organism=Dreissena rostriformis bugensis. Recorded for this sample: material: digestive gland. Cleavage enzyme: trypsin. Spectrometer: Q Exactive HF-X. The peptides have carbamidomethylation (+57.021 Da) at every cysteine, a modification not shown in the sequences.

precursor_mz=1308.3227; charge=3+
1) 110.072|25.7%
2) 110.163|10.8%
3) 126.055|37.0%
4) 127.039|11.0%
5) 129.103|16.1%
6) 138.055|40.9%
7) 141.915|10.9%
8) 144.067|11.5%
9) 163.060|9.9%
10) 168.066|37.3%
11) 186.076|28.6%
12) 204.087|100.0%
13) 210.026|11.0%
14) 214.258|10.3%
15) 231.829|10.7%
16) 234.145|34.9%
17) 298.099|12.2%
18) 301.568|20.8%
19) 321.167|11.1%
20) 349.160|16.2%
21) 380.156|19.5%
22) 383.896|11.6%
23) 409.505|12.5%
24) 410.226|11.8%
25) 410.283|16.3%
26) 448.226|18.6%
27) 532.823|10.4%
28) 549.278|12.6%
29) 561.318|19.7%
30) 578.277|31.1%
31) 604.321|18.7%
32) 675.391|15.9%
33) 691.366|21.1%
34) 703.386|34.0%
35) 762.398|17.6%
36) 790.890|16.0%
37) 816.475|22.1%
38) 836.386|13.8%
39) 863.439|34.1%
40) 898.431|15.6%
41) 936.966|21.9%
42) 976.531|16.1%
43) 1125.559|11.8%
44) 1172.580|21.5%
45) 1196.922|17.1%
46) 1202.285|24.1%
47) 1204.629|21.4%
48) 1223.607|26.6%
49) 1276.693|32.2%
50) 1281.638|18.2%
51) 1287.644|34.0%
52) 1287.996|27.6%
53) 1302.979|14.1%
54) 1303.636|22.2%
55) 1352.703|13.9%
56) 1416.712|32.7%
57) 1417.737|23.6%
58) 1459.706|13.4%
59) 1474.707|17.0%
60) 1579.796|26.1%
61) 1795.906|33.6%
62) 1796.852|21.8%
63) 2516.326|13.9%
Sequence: AAIPNHVIQM(ox)LNNFPSNLHPMSQFSAAITALNTESK
Confidence in the match: 90%
PTMs: oxidation on M10 | Elemental formula: C172H272N48O53S2 | Precursor mass error: -1.1 ppm | Intensity explained: 36%
Explained peaks: y2+ 234.145, y5+ 578.277, y6+ 691.366, y7+ 762.398, y8+ 863.439, y9+ 976.531, y13+ 1352.703, y17+ 1795.906, y17++ 898.431, y22++ 1172.580, y26++ 1416.712, b6+ 604.321, b7+ 703.386, b8+ 816.475, b11+ 1204.629, b14+ 1579.796, y1-H2O+ 129.103, a7+ 675.391, int. PNH 349.160, int. PSNLH 549.278, H immonium 110.072